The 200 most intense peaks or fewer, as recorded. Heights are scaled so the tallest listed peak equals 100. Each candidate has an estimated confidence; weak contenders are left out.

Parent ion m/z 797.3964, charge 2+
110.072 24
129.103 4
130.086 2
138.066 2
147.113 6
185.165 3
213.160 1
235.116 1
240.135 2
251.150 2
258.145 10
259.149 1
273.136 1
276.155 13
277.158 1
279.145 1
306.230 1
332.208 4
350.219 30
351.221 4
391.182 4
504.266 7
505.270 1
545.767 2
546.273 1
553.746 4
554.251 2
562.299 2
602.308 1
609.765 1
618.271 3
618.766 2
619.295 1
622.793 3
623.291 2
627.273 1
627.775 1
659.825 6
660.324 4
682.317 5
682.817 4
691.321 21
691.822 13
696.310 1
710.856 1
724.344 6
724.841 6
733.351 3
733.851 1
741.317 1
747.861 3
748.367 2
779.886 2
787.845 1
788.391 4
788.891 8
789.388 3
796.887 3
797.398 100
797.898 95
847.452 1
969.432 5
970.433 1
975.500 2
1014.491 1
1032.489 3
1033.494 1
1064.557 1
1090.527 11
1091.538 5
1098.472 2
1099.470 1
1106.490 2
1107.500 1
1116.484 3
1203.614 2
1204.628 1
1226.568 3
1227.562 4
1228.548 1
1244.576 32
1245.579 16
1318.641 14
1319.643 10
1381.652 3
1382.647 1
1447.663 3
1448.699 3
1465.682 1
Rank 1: VLHPDREQDLDEK (confidence 0.99)
Modifications: none; Chemical formula: C67H108N20O25; Theoretical neutral mass: 1592.7794 Da; Error: -0.8 ppm; Intensity explained: 90%; Bonds covered: 10 of 12; Source protein: J domain-containing protein (GPY51_04190, A0A6L9JGD0); Location: 224-236; Organism: Photorhabdus laumondii; Order taken from the database: P4-D5, R6-E7
Annotated peaks: 147.113 is y1 | 276.155 is y2 | 391.182 is y3 | 504.266 is y4 | 619.295 is y5 | 1032.489 is y8 | 1244.576 is y10 | 622.793 is y10^2+ | 691.321 is y11^2+ | 747.861 is y12^2+ | 213.160 is b2 | 350.219 is b3 | 562.299 is b5 | 847.452 is b7 | 975.500 is b8 | 1090.527 is b9 | 545.767 is b9^2+ | 1203.614 is b10 | 602.308 is b10^2+ | 1318.641 is b11 | 659.825 is b11^2+ | 724.344 is b12^2+ | 129.103 is y1-H2O | 130.086 is y1-NH3 | 258.145 is y2-H2O | 1014.491 is y8-H2O | 1226.568 is y10-H2O | 682.317 is y11-H2O^2+ | 332.208 is b3-H2O | 185.165 is a2 | 788.391 is precursor-H2O^2+ | 788.891 is precursor-NH3^2+ | 797.398 is precursor^2+ | 235.116 is int(HP) | 251.150 is int(LH) | 741.317 is int(PDREQD) | 110.072 is imm H | 259.149 is y2-H2O isotope | 277.158 is y2 isotope | 351.221 is b3 isotope | 505.270 is y4 isotope | 546.273 is b9^2+ isotope | 623.291 is y10^2+ isotope | 660.324 is b11^2+ isotope | 682.817 is y11-H2O^2+ isotope | 691.822 is y11^2+ isotope | 724.841 is b12^2+ isotope | 748.367 is y12^2+ isotope | 789.388 is precursor-NH3^2+ isotope | 797.898 is precursor^2+ isotope | 1033.494 is y8 isotope | 1091.538 is b9 isotope | 1204.628 is b10 isotope | 1227.562 is y10-H2O isotope | 1228.548 is y10-H2O 2nd isotope | 1245.579 is y10 isotope | 1319.643 is b11 isotope

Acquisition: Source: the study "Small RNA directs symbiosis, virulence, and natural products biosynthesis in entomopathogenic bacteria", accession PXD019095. The material is from Photorhabdus laumondii. The digestion used trypsin. Instrument: Q Exactive.